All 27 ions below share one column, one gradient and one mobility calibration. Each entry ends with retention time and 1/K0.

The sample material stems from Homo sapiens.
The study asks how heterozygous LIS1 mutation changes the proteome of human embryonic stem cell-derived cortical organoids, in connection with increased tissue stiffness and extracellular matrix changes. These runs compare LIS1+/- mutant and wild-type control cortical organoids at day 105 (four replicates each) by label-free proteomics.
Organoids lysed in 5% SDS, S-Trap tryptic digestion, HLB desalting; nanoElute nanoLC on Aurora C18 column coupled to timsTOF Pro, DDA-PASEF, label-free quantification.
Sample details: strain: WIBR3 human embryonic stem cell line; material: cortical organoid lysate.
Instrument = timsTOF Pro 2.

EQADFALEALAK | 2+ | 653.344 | 54.4 min | 0.928
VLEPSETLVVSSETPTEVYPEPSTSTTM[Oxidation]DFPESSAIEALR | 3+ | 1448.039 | 85.6 min | 1.178
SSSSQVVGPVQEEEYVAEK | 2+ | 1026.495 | 42.7 min | 1.120
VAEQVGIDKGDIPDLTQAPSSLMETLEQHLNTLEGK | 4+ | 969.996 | 97.4 min | 0.959
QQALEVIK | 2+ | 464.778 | 24.9 min | 0.832
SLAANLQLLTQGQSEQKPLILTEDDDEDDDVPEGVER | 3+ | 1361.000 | 73.5 min | 1.195
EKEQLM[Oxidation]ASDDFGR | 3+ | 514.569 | 20.4 min | 0.781
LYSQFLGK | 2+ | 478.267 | 37.5 min | 0.787
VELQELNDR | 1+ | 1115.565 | 28.5 min | 1.424
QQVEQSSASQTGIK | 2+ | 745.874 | 11.1 min | 0.942
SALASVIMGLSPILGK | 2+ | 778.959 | 90.7 min | 1.002
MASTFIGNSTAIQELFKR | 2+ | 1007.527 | 69.0 min | 1.215
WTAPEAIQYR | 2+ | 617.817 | 42.5 min | 0.897
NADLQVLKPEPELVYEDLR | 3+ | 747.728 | 64.8 min | 0.877
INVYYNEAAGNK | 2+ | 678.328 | 31.6 min | 0.913
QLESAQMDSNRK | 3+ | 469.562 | 7.4 min | 0.763
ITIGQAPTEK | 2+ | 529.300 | 22.3 min | 0.854
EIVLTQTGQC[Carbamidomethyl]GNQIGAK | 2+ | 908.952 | 35.1 min | 1.017
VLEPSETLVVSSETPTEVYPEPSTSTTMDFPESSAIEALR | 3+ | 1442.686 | 85.6 min | 1.187
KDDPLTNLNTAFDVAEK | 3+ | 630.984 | 58.3 min | 0.818
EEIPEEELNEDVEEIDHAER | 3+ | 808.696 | 58.4 min | 0.952
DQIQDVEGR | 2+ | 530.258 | 17.3 min | 0.811
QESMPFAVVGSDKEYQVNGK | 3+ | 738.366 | 48.3 min | 0.898
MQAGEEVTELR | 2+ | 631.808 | 30.0 min | 0.903
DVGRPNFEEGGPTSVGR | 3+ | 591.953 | 32.4 min | 0.778
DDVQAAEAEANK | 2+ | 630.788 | 18.4 min | 0.866
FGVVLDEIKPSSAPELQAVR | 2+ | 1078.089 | 62.1 min | 1.228